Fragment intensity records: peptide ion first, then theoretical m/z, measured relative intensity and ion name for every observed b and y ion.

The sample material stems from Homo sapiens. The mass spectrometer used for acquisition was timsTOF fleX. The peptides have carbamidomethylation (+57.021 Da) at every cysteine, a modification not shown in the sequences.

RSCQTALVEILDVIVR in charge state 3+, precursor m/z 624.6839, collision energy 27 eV
387.2714 / 58 y3
486.3398 / 61 y4
523.2584 / 82 b9^2
579.8004 / 45 b10^2
601.3668 / 42 y5
633.2773 / 21 b5
704.3145 / 100 b6
714.4509 / 16 y6
817.3985 / 37 b7
827.5349 / 44 y7
916.4669 / 44 b8
956.5775 / 73 y8
1045.5095 / 29 b9
1055.6459 / 8 y9
1158.5936 / 43 b10

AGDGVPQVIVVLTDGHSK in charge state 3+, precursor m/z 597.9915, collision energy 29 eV
301.1143 / 72 b4
644.2998 / 72 y6
696.8959 / 100 y13^2
724.3624 / 46 b8
746.4301 / 45 y14^2
757.3839 / 42 y7
837.4465 / 31 b9
856.4523 / 50 y8
860.9650 / 24 y17^2
955.5208 / 33 y9
1068.6047 / 26 y10
1167.6732 / 56 y11
1295.7318 / 54 y12

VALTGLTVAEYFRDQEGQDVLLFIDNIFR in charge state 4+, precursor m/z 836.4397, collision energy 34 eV
284.1969 / 12 b3
322.1874 / 27 y2
385.2445 / 17 b4
435.2714 / 23 y3
442.2660 / 9 b5
462.7505 / 26 y7^2
519.2925 / 39 y8^2
549.3143 / 22 y4
555.3501 / 36 b6
575.8346 / 16 y9^2
625.3688 / 7 y10^2
656.3978 / 24 b7
664.3413 / 38 y5
711.3930 / 31 b13^2
755.4662 / 13 b8
768.9065 / 14 b14^2
775.4223 / 22 y13^2
777.4254 / 85 y6
826.5033 / 8 b9
832.9358 / 13 b15^2
897.4570 / 12 b16^2
924.4938 / 100 y7
925.9678 / 14 b17^2
955.5459 / 14 b10
961.4863 / 12 y16^2
989.9971 / 17 b18^2
1037.5779 / 36 y8
1039.5369 / 3 y17^2
1047.5105 / 47 b19^2
1097.0448 / 10 b20^2
1118.6093 / 10 b11
1150.6619 / 31 y9
1153.5868 / 15 b21^2
1194.6028 / 16 y19^2
1210.1288 / 18 b22^2
1249.7303 / 16 y10
1259.1240 / 16 y20^2
1283.6631 / 20 b23^2
1294.6426 / 9 y21^2
1364.7572 / 3 y11

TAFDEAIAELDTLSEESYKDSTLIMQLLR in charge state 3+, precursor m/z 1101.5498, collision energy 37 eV
288.2030 / 54 y2
435.1874 / 59 b4
529.3456 / 49 y4
635.2672 / 52 b6
659.3816 / 96 y11^2
660.3862 / 63 y5
748.3512 / 100 b7
773.4702 / 77 y6
819.3883 / 52 b8
886.5543 / 48 y7
948.4309 / 21 b9
956.9879 / 73 y16^2
1013.5299 / 66 y17^2
1061.5150 / 40 b10
1121.5673 / 40 y19^2
1158.5237 / 47 b21^2
1176.5419 / 21 b11
1178.1093 / 69 y20^2
1209.0476 / 9 b22^2
1242.6305 / 9 y21^2
1278.1490 / 88 y22^2
1322.1316 / 66 b24^2
1334.6912 / 31 y23^2
1370.2097 / 38 y24^2

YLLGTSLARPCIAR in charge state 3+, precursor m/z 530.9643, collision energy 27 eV
522.2925 / 31 y9^2
572.8164 / 26 y10^2
601.3271 / 100 y11^2
657.8692 / 84 y12^2
714.4112 / 64 y13^2

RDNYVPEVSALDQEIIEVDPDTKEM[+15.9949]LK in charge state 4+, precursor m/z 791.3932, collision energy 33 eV
324.6586 / 62 b5^2
386.1783 / 94 b3
437.7063 / 7 b7^2
487.2405 / 43 b8^2
530.7565 / 69 b9^2
549.2416 / 62 b4
596.2999 / 69 y10^2
648.3100 / 82 b5
660.8212 / 50 y11^2
717.3632 / 59 y12^2
773.9053 / 45 y13^2
808.8812 / 22 b14^2
838.4266 / 26 y14^2
874.4053 / 44 b7
902.4559 / 54 y15^2
959.9694 / 78 y16^2
973.4738 / 31 b8
977.4972 / 42 y8
1016.5114 / 46 y17^2
1052.0299 / 100 y18^2
1060.5059 / 34 b9
1092.5242 / 34 y9
1093.5342 / 9 b19^2
1095.5459 / 26 y19^2
1131.5430 / 32 b10
1145.0802 / 38 y20^2
1258.1278 / 42 y22^2
1320.6351 / 20 y11

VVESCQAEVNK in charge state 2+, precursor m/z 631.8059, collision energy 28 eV
328.1867 / 89 b3
360.2242 / 12 y3
415.2187 / 45 b4
489.2667 / 12 y4
560.3038 / 100 y5
688.3624 / 82 y6
703.3079 / 44 b6
848.3931 / 60 y7
903.3876 / 66 b8
935.4251 / 56 y8
1064.4677 / 79 y9

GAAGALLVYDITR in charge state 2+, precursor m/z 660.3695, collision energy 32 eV
257.1244 / 6 b4
328.1616 / 57 b5
389.2507 / 18 y3
441.2456 / 45 b6
504.2776 / 47 y4
554.3297 / 21 b7
653.3981 / 19 b8
667.3409 / 39 y5
766.4094 / 100 y6
816.4614 / 19 b9
879.4935 / 79 y7
931.4883 / 5 b10
992.5775 / 48 y8
1063.6146 / 14 y9
1120.6361 / 38 y10
1191.6732 / 13 y11

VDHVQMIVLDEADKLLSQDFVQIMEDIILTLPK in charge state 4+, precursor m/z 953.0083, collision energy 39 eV
451.2299 / 61 b4
458.2973 / 46 y4
571.3813 / 48 y5
586.8334 / 24 y10^2
684.4655 / 31 y6
707.4047 / 41 y12^2
710.3290 / 100 b6
797.4007 / 14 b14^2
797.5495 / 36 y7
823.4131 / 22 b7
853.9427 / 38 b15^2
910.4847 / 43 b16^2
912.5764 / 7 y8
922.4815 / 27 b8
954.0008 / 43 b17^2
1018.0301 / 37 b18^2
1035.5656 / 18 b9
1041.6190 / 54 y9
1075.5436 / 78 b19^2
1149.0778 / 42 b20^2
1172.6595 / 45 y10
1172.6635 / 15 y20^2
1198.6119 / 36 b21^2
1262.6412 / 52 b22^2
1285.7435 / 47 y11
1319.1832 / 29 b23^2
1413.8021 / 18 y12
1444.2723 / 33 y25^2
1506.7383 / 21 b26^2

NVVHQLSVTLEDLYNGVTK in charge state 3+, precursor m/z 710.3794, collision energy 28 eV
346.1979 / 52 b6^2
397.7240 / 75 y7^2
455.2375 / 70 y8^2
489.7720 / 100 b9^2
519.7587 / 52 y9^2
546.3140 / 74 b10^2
576.3008 / 66 y10^2
578.3045 / 32 b5
610.8353 / 41 b11^2
668.3488 / 81 b12^2
676.3588 / 64 y12^2
681.3566 / 60 y6
691.3886 / 51 b6
724.8908 / 32 b13^2
776.4169 / 73 y14^2
778.4206 / 41 b7
794.4407 / 57 y7
806.4225 / 39 b14^2
877.4890 / 42 b8
891.9547 / 51 b16^2
909.4677 / 36 y8
978.5367 / 16 b9
1038.5103 / 31 y9
1091.6207 / 8 b10
1151.5942 / 9 y10
1220.6633 / 47 b11
1252.6420 / 56 y11
1448.7744 / 15 b13

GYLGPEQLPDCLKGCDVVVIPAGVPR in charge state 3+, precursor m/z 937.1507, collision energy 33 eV
596.3515 / 70 y6
709.4355 / 36 y7
808.5040 / 100 y8
858.4356 / 11 b8
870.4684 / 30 y16^2
902.4056 / 15 b16^2
907.5724 / 31 y9
951.9399 / 31 b17^2
976.5082 / 16 y18^2
1001.4741 / 32 b18^2
1033.0503 / 29 y19^2
1051.0083 / 31 b19^2
1097.0796 / 16 y20^2
1107.5503 / 39 b20^2
1210.1272 / 23 y22^2
1238.6379 / 7 y23^2
1338.7198 / 17 y13

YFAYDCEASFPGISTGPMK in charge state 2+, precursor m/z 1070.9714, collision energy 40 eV
533.2752 / 68 y5
620.3073 / 65 y6
660.2664 / 20 b5
820.2971 / 82 b6
887.4655 / 86 y9
1020.3768 / 100 b8
1034.5339 / 15 y10
1107.4088 / 69 b9
1121.5659 / 72 y11
1192.6030 / 35 y12
1254.4772 / 83 b10

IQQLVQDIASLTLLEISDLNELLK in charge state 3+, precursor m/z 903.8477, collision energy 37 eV
370.2085 / 92 b3
373.2809 / 57 y3
483.2926 / 64 b4
502.3235 / 39 y4
582.3610 / 95 b5
616.3665 / 75 y5
643.8638 / 71 y11^2
710.4196 / 62 b6
844.4775 / 55 y7
931.5095 / 100 y8
938.5306 / 64 b8
1044.5935 / 81 y9
1064.5911 / 69 y19^2
1096.5997 / 77 b10
1173.6361 / 12 y10
1286.7202 / 34 y11
1500.8519 / 29 y13

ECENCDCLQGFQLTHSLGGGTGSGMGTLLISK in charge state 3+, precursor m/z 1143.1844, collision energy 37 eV
234.1448 / 49 y2
347.2289 / 59 y3
731.4662 / 58 y7
768.4085 / 69 y17^2
919.5281 / 67 y9
944.0038 / 100 y20^2
1046.9297 / 68 b17^2
1110.0781 / 52 y23^2
1209.3970 / 25 b9
1230.6494 / 38 y25^2
1335.6937 / 26 y15
1641.2201 / 54 b31^2